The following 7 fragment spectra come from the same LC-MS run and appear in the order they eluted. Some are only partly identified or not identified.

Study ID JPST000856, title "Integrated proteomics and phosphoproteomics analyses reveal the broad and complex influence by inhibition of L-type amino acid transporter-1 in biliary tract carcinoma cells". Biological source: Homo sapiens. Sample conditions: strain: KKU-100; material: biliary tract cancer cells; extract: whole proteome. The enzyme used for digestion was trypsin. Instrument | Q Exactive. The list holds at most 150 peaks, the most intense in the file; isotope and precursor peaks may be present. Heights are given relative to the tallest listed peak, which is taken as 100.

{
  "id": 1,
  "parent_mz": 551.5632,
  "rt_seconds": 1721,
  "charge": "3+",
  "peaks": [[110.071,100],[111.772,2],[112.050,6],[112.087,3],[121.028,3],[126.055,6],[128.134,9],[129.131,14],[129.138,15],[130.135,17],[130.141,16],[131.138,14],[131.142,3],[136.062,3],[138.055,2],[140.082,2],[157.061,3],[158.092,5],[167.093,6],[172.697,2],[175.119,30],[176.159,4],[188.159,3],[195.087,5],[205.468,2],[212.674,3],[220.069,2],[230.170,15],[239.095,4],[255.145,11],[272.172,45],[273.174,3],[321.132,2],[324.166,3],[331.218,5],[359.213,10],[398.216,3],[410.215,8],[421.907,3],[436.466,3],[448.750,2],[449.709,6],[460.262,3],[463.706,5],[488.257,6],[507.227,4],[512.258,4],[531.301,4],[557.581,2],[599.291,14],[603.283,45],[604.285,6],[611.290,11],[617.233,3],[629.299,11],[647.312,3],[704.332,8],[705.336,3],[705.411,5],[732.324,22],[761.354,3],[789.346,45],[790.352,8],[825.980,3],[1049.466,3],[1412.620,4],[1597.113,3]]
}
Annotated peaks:
* 110.071 = imm. H
* 112.087 = imm. R-17
* 128.134 = tag reporter
* 129.131 = tag reporter
* 129.138 = tag reporter
* 130.135 = tag reporter
* 130.141 = tag reporter
* 131.138 = tag reporter
* 131.142 = tag reporter
* 158.092 = y_1-17
* 167.093 = int. GH-28
* 175.119 = y_1
* 195.087 = int. GH
* 230.170 = whole tag
* 255.145 = y_2-17
* 272.172 = y_2
* 273.174 = y_2+i
* 331.218 = a_1
* 359.213 = b_1
* 460.262 = a_2
* 463.706 = b_6(2+)
* 488.257 = b_2
* 507.227 = b_7(2+)
* 603.283 = b_3
* 604.285 = b_3+i
* 629.299 = y_6-98
* 704.332 = a_4
* 705.336 = a_4+i
* 732.324 = b_4
* 761.354 = a_5
* 789.346 = b_5
* 790.352 = b_5+i
Top candidate: [TMT6plex]-EEDEGHSNSS[Phospho]PR
Confidence: good, 90%
PTMs: a TMT 6/10/11-plex tag on the N-terminus and phosphorylation on S10
Measured neutral mass: 1651.668 Da
Termini: one end was not made by the enzyme
Order taken from the database: N8-S10

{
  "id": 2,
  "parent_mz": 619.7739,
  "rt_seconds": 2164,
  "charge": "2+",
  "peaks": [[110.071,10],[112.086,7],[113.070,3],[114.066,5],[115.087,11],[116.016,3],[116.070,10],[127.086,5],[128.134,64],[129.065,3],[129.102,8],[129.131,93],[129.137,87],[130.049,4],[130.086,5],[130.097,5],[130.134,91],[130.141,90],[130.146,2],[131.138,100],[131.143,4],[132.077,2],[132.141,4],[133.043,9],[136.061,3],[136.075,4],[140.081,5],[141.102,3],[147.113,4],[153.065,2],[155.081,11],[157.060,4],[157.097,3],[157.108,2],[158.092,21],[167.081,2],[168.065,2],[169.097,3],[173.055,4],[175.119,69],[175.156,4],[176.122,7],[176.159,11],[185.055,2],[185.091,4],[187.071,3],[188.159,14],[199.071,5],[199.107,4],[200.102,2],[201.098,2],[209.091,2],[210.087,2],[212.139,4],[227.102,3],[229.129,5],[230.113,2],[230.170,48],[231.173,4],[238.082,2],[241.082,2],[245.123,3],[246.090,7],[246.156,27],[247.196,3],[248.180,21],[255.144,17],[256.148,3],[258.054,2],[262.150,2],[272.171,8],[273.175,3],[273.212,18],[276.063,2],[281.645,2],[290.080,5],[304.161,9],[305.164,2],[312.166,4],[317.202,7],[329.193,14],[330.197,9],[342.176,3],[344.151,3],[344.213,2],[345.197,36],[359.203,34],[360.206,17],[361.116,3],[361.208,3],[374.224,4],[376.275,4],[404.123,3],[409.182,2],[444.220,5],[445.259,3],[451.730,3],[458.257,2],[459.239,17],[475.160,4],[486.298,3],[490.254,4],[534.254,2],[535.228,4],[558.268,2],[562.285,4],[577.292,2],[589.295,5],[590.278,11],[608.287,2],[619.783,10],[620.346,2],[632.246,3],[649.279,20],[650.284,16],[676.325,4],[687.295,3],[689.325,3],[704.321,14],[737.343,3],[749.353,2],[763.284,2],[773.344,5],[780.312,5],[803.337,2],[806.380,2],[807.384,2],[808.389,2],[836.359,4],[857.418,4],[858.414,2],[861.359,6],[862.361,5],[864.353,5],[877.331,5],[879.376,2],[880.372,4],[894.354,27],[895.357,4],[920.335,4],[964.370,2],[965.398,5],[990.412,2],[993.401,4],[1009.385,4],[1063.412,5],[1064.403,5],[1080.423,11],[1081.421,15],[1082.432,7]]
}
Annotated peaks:
* 112.086 = imm. R-17
* 128.134 = tag reporter
* 129.131 = tag reporter
* 129.137 = tag reporter
* 130.134 = tag reporter
* 130.141 = tag reporter
* 130.146 = tag reporter
* 131.138 = tag reporter
* 131.143 = tag reporter
* 132.141 = tag reporter+i
* 133.043 = imm. C(cam)
* 157.108 = y_1-18
* 158.092 = y_1-17
* 175.119 = y_1
* 176.122 = y_1+i
* 229.129 = y_2-17
* 230.170 = whole tag
* 231.173 = whole tag+i
* 246.156 = y_2
* 317.202 = a_1
* 345.197 = b_1
* 361.116 = int. C[Carbamidomethyl]EA
* 404.123 = int. NC[Carbamidomethyl]E
* 459.239 = b_2
* 475.160 = int. NC[Carbamidomethyl]EA
* 535.228 = y_4
* 562.285 = a_3
* 590.278 = b_3
* 632.246 = y_5-17
* 676.325 = a_4
* 687.295 = b_4-17
* 704.321 = b_4
* 763.284 = y_6-17
* 780.312 = y_6
* 836.359 = a_5
* 864.353 = b_5
* 877.331 = y_7-17
* 894.354 = y_7
* 895.357 = y_7+i
* 965.398 = a_6
* 993.401 = b_6
Top candidate: [TMT6plex]-N[Deamidated]NMNC[Carbamidomethyl]EAR
Confidence: firm, 99%
PTMs: a TMT 6/10/11-plex tag on the N-terminus, deamidation on N1 and carbamidomethylation on C5
Measured neutral mass: 1237.533 Da
Order taken from the database: none

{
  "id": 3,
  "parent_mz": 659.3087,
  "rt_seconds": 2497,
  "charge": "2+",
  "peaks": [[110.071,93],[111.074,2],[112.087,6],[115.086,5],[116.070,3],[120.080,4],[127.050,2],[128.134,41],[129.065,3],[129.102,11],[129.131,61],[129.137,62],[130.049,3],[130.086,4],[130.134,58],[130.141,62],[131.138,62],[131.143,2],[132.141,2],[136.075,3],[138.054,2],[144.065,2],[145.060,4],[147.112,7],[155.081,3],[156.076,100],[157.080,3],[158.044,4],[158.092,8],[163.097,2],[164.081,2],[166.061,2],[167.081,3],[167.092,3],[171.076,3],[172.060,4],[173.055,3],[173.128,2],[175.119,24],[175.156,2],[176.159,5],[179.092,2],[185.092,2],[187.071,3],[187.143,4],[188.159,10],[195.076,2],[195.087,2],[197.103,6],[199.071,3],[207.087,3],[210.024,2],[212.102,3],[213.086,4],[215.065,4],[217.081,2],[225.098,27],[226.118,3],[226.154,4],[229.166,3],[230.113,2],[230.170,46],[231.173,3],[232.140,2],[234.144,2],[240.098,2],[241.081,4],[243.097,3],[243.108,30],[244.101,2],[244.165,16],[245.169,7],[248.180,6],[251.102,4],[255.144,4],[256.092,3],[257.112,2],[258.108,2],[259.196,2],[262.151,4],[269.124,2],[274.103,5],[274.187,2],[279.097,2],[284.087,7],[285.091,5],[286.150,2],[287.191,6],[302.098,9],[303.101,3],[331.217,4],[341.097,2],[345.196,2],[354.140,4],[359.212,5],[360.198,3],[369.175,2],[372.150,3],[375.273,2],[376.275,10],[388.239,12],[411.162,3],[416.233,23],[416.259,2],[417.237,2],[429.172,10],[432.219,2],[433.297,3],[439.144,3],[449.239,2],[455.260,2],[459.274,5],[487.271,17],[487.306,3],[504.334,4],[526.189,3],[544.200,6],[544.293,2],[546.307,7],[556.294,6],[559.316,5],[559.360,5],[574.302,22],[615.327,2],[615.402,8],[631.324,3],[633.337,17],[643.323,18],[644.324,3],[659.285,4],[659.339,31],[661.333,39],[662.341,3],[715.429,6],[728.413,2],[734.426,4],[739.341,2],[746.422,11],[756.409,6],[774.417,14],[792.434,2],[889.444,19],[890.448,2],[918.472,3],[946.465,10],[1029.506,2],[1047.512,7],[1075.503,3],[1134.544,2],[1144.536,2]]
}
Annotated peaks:
* 110.071 = imm. H
* 111.074 = imm. H+i
* 128.134 = tag reporter
* 129.131 = tag reporter
* 129.137 = tag reporter
* 130.134 = tag reporter
* 130.141 = tag reporter
* 131.138 = tag reporter
* 131.143 = tag reporter
* 132.141 = tag reporter+i
* 145.060 = int. N[Deamidated]G-28
* 156.076 = y_1
* 157.080 = y_1+i
* 173.055 = int. N[Deamidated]G
* 187.071 = int. GE
* 199.071 = int. ES-18
* 217.081 = int. ES
* 225.098 = y_2-18
* 230.170 = whole tag
* 231.173 = whole tag+i
* 243.108 = y_2
* 256.092 = int. GES-18
* 259.196 = a_1
* 274.103 = int. GES
* 284.087 = int. N[Deamidated]GE-18
* 287.191 = b_1
* 302.098 = int. N[Deamidated]GE
* 303.101 = int. N[Deamidated]GE+i
* 354.140 = y_3-18
* 372.150 = y_3
* 388.239 = a_2
* 411.162 = y_4-18
* 416.233 = b_2
* 417.237 = b_2+i
* 429.172 = y_4
* 459.274 = a_3
* 487.271 = b_3
* 526.189 = y_5-18
* 544.200 = y_5
* 546.307 = a_4
* 556.294 = b_4-18
* 574.302 = b_4
* 633.337 = a_5
* 643.323 = b_5-18
* 644.324 = b_5-18+i
* 661.333 = b_5
* 662.341 = b_5+i
* 746.422 = a_6
* 756.409 = b_6-18
* 774.417 = b_6
* 889.444 = b_7
* 890.448 = b_7+i
* 918.472 = a_8
* 946.465 = b_8
* 1047.512 = a_9
* 1075.503 = b_9
* 1144.536 = b_10-18
Top candidate: [TMT6plex]-GEASSLN[Deamidated]GESH
Confidence: firm, 99%
PTMs: a TMT 6/10/11-plex tag on the N-terminus and deamidation on N7
Measured neutral mass: 1316.603 Da
Order taken from the database: none

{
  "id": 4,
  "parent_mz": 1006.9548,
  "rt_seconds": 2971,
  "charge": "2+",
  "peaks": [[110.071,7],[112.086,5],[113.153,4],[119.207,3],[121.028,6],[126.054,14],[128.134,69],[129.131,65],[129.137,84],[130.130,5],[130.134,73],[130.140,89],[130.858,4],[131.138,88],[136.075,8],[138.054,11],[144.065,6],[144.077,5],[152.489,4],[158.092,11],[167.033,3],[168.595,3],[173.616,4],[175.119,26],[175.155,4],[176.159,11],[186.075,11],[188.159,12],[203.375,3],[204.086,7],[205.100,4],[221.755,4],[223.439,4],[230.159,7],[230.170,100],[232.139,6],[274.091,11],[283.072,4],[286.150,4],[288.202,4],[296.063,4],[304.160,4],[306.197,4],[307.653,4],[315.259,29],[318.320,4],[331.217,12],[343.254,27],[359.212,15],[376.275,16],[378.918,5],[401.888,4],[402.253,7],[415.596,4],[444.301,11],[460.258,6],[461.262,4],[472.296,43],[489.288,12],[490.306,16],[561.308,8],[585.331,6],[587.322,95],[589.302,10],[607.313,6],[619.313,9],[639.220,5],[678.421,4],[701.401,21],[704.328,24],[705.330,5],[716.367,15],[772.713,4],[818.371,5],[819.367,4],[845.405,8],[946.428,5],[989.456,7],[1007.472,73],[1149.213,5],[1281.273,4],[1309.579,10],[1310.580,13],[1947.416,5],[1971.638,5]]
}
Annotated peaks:
* 112.086 = imm. R-17
* 128.134 = tag reporter
* 129.131 = tag reporter
* 129.137 = tag reporter
* 130.130 = tag reporter
* 130.134 = tag reporter
* 130.140 = tag reporter
* 131.138 = tag reporter
* 158.092 = y_1-17
* 175.119 = y_1
* 230.170 = whole tag
* 232.139 = y_2
* 286.150 = y_3-17
* 331.217 = a_1
* 359.212 = b_1
* 460.258 = b_2
* 561.308 = a_3
* 589.302 = b_3
* 619.313 = y_7
* 704.328 = b_4
* 705.330 = b_4+i
* 818.371 = b_5
* 946.428 = b_6
* 1309.579 = y_13
* 1310.580 = y_13+i
Top candidate: [TMT6plex]-ETEN[Deamidated]NQMTSESGATAGR
Confidence: firm, 99%
PTMs: a TMT 6/10/11-plex tag on the N-terminus and deamidation on N4
Measured neutral mass: 2011.895 Da
Order taken from the database: M7-E10, S11-A15

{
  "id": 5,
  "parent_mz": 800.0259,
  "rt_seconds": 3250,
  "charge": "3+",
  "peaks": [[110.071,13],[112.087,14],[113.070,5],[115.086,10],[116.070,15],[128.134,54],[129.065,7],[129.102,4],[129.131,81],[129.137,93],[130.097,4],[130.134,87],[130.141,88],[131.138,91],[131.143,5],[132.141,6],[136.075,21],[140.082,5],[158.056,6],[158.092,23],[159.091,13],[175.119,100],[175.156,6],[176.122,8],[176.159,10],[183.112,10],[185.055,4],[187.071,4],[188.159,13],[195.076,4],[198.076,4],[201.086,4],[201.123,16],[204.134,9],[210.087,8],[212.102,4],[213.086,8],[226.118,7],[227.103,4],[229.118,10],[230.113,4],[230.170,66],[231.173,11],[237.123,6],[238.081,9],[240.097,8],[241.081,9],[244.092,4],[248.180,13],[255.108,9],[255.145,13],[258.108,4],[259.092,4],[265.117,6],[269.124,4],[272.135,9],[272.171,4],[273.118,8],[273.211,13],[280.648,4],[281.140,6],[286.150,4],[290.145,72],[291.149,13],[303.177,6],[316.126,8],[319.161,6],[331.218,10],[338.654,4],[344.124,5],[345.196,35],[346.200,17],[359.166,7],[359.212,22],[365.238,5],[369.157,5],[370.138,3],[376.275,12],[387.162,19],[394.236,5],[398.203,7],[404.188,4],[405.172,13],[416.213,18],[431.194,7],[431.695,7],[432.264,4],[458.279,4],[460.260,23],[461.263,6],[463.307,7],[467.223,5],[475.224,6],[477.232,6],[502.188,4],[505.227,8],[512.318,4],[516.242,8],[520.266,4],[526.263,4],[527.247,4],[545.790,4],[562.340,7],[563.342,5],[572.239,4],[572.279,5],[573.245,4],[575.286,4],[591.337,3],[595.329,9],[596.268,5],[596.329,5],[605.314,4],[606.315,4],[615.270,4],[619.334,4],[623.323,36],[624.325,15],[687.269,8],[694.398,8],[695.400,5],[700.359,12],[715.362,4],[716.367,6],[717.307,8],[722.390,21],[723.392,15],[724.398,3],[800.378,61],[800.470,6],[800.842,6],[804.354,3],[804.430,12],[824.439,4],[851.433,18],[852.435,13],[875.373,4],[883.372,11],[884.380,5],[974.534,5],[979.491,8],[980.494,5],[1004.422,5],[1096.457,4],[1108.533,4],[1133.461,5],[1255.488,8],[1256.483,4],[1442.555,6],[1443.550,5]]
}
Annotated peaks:
* 112.087 = imm. R-17
* 128.134 = tag reporter
* 129.131 = tag reporter
* 129.137 = tag reporter
* 130.134 = tag reporter
* 130.141 = tag reporter
* 131.138 = tag reporter
* 131.143 = tag reporter
* 132.141 = tag reporter+i
* 136.075 = imm. Y
* 158.092 = y_1-17
* 175.119 = y_1
* 176.122 = y_1+i
* 230.170 = whole tag
* 231.173 = whole tag+i
* 272.135 = y_2-18
* 273.118 = y_2-17
* 281.140 = y_4(2+)
* 290.145 = y_2
* 291.149 = y_2+i
* 331.218 = a_1
* 338.654 = y_5(2+)
* 359.212 = b_1
* 387.162 = y_3-18
* 405.172 = y_3
* 431.194 = y_7(2+)
* 431.695 = y_7(2+)+i
* 432.264 = a_2
* 460.260 = b_2
* 461.263 = b_2+i
* 502.188 = int. DRN[Deamidated]D
* 595.329 = a_3
* 596.329 = a_3+i
* 605.314 = b_3-18
* 623.323 = b_3
* 624.325 = b_3+i
* 694.398 = a_4
* 695.400 = a_4+i
* 722.390 = b_4
* 723.392 = b_4+i
* 724.398 = b_4+2i
* 851.433 = b_5
* 852.435 = b_5+i
* 979.491 = b_6
* 980.494 = b_6+i
* 1108.533 = b_7
Top candidate: [TMT6plex]-ETYVEQEQGEN[Deamidated]ANDRN[Deamidated]DR
Confidence: fair, 80%
Could also be: [TMT6plex]-ETYVEQEQ[Deamidated]GENANDRN[Deamidated]DR (speculative, 10%)
The fragments leave the site open.
Measured neutral mass: 2397.056 Da

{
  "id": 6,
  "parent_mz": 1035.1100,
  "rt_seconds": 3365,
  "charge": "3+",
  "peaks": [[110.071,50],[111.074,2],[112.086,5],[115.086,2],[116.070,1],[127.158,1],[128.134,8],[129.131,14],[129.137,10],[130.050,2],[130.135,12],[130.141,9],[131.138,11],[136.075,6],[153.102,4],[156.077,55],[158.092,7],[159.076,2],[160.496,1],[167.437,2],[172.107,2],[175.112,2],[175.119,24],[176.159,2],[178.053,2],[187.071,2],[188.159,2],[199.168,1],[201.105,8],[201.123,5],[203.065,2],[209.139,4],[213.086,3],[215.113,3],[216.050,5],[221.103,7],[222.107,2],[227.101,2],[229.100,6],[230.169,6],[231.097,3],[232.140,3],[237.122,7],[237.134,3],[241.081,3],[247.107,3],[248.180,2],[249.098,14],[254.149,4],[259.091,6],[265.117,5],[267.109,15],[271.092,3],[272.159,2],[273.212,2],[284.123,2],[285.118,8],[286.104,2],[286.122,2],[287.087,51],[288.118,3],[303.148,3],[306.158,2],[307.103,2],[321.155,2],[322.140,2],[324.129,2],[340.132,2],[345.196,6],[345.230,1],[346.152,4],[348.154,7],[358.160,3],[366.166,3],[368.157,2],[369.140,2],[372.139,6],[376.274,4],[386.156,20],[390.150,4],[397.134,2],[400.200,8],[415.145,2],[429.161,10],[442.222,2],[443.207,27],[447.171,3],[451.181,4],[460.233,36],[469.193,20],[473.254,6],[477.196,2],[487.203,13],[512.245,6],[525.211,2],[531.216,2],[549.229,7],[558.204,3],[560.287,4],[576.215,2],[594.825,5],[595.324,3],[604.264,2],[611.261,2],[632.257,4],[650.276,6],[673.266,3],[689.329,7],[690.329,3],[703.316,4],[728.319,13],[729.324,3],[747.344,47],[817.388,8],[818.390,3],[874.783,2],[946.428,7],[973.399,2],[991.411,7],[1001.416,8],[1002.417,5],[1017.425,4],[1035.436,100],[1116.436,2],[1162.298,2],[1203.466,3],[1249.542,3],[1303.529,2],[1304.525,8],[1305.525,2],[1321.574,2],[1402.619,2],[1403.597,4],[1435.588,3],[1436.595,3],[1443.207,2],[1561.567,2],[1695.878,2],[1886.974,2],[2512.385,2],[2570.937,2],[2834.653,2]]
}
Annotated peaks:
* 110.071 = imm. H
* 111.074 = imm. H+i
* 112.086 = imm. R-17
* 128.134 = tag reporter
* 129.131 = tag reporter
* 129.137 = tag reporter
* 130.135 = tag reporter
* 130.141 = tag reporter
* 131.138 = tag reporter
* 136.075 = imm. Y
* 158.092 = y_1-17
* 175.119 = y_1
* 230.169 = whole tag
* 321.155 = y_2-17
* 345.196 = b_1
* 473.254 = b_2
* 512.245 = y_4
* 560.287 = b_3
* 689.329 = b_4
* 690.329 = b_4+i
* 728.319 = y_6
* 729.324 = y_6+i
* 817.388 = b_5
* 818.390 = b_5+i
* 946.428 = b_6
* 1001.416 = y_9
* 1002.417 = y_9+i
* 1116.436 = y_10
* 1203.466 = y_11
* 1249.542 = b_9
* 1304.525 = y_12
* 1305.525 = y_12+i
* 1403.597 = y_13
* 1435.588 = b_11
* 1436.595 = b_11+i
Top candidate: [TMT6plex]-DQSEQETSDADQHVTSN[Deamidated]ASDSESSYR
Confidence: firm, 99%
PTMs: a TMT 6/10/11-plex tag on the N-terminus and deamidation on N17
Measured neutral mass: 3102.308 Da
Order taken from the database: T7-D9, A10-D11, Q12-H13, A18-D20, S21-E22, S23-Y25

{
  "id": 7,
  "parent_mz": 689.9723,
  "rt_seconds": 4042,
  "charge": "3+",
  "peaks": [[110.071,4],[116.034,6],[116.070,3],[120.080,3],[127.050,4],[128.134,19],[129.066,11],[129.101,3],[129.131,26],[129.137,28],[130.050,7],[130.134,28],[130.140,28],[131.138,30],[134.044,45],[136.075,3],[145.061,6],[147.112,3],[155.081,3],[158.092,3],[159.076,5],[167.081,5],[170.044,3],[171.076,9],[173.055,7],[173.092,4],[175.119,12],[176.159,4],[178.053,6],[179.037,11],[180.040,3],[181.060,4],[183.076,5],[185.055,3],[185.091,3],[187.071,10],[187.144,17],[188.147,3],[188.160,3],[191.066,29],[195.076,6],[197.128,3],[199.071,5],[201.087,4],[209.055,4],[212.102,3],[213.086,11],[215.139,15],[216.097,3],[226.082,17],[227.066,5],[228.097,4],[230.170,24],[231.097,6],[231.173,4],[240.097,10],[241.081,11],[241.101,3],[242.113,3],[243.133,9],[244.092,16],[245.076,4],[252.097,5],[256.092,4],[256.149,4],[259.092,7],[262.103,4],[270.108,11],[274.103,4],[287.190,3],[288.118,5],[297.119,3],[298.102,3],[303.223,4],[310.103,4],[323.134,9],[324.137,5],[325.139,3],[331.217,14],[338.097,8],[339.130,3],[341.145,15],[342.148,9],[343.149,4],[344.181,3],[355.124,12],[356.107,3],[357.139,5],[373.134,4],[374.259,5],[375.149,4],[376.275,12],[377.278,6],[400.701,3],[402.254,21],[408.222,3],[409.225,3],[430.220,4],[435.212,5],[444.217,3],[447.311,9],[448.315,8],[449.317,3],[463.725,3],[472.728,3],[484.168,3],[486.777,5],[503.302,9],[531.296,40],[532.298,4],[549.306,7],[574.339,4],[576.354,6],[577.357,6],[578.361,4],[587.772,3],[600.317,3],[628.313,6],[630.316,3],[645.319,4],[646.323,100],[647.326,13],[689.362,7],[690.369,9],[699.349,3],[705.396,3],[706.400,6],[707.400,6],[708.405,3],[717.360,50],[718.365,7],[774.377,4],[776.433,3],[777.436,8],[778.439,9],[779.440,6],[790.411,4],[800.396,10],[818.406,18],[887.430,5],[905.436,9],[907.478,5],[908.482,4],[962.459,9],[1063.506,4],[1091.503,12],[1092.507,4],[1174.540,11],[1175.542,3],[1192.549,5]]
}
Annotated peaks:
* 116.034 = y_1-18
* 127.050 = int. SG-18
* 128.134 = tag reporter
* 129.066 = int. AG
* 129.131 = tag reporter
* 129.137 = tag reporter
* 130.134 = tag reporter
* 130.140 = tag reporter
* 131.138 = tag reporter
* 134.044 = y_1
* 145.061 = int. SG
* 155.081 = int. AT-18
* 159.076 = int. N[Deamidated]A-28
* 173.055 = y_2-18
* 173.092 = int. AT
* 183.076 = int. AE-18
* 187.071 = int. N[Deamidated]A
* 187.144 = int. TL-28
* 188.147 = int. TL-28+i
* 191.066 = y_2
* 197.128 = int. TL-18
* 201.087 = int. AE
* 213.086 = int. ET-18
* 215.139 = int. TL
* 227.066 = int. EN[Deamidated]-18
* 230.170 = whole tag
* 231.097 = int. ET
* 231.173 = whole tag+i
* 241.081 = int. EE-18
* 243.133 = int. LE
* 244.092 = y_3-18
* 245.076 = int. EN[Deamidated]
* 256.092 = int. SGE-18
* 259.092 = int. EE
* 262.103 = y_3
* 270.108 = int. N[Deamidated]AT-18
* 274.103 = int. SGE
* 288.118 = int. N[Deamidated]AT
* 303.223 = a_1
* 331.217 = b_1
* 344.181 = int. ETL
* 373.134 = y_4-18
* 374.259 = a_2
* 375.149 = int. N[Deamidated]ATS
* 402.254 = b_2
* 503.302 = a_3
* 531.296 = b_3
* 532.298 = b_3+i
* 628.313 = b_4-18
* 646.323 = b_4
* 647.326 = b_4+i
* 689.362 = a_5
* 699.349 = b_5-18
* 717.360 = b_5
* 718.365 = b_5+i
* 790.411 = a_6
* 800.396 = b_6-18
* 818.406 = b_6
* 887.430 = b_7-18
* 905.436 = b_7
* 962.459 = b_8
* 1063.506 = a_9
* 1091.503 = b_9
* 1092.507 = b_9+i
* 1174.540 = b_10-18
* 1175.542 = b_10-18+i
* 1192.549 = b_10
Top candidate: [TMT6plex]-TAEN[Deamidated]ATSGETLEENEAGD
Confidence: firm, 99%
PTMs: a TMT 6/10/11-plex tag on the N-terminus and deamidation on N4
Measured neutral mass: 2066.895 Da
Order taken from the database: L11-E15